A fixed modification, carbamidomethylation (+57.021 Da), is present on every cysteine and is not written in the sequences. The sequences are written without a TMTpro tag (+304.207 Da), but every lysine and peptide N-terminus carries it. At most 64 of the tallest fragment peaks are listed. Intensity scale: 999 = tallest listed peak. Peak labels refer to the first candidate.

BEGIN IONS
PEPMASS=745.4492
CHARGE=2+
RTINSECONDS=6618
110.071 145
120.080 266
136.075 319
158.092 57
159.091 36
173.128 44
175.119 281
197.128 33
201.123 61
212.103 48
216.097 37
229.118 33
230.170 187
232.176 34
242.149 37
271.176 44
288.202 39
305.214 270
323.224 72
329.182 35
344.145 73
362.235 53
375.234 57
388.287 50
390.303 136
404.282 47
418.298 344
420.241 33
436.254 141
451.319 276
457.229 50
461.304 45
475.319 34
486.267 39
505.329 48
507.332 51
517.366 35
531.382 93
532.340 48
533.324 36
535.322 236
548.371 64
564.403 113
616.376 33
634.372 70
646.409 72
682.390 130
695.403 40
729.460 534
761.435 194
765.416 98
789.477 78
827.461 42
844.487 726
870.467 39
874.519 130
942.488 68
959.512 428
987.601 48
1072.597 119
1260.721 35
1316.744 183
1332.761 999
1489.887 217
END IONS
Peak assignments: {"158.092": "y1-NH3", "173.128": "SL-CO internal", "175.119": "y1", "201.123": "SL internal", "216.097": "QS internal", "229.118": "IN[Deamidated] internal", "242.149": "LQ internal", "271.176": "y2-NH3", "288.202": "y2", "305.214": "whole tag", "329.182": "LQS internal", "344.145": "IN[Deamidated]D internal", "375.234": "y3", "390.303": "a1", "418.298": "b1", "457.229": "IN[Deamidated]DL internal", "486.267": "y4-NH3", "531.382": "b2", "616.376": "y5", "646.409": "b3", "729.460": "y6", "761.435": "b4", "827.461": "y7-NH3", "844.487": "y7", "874.519": "b5", "942.488": "y8-NH3", "959.512": "y8", "987.601": "b6", "1072.597": "y9", "1489.887": "precursor"}
Best hit: IIN[Deamidated]DLLQSLR
Confidence: 99%
Other possibilities: none close
Modifications: deamidation on N3
Monoisotopic mass: 1488.8836 Da
Cleavages seen: 9 of 9
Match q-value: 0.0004
Neutral mass: 1488.884 Da

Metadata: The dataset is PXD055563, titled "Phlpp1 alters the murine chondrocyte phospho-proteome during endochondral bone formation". Material from Mus musculus was analysed. The sample: material: chondrocytes; extract: total protein (unenriched); fraction: 10. Proteins were proteolysed with trypsin. Instrument for these spectra: Orbitrap Fusion Lumos.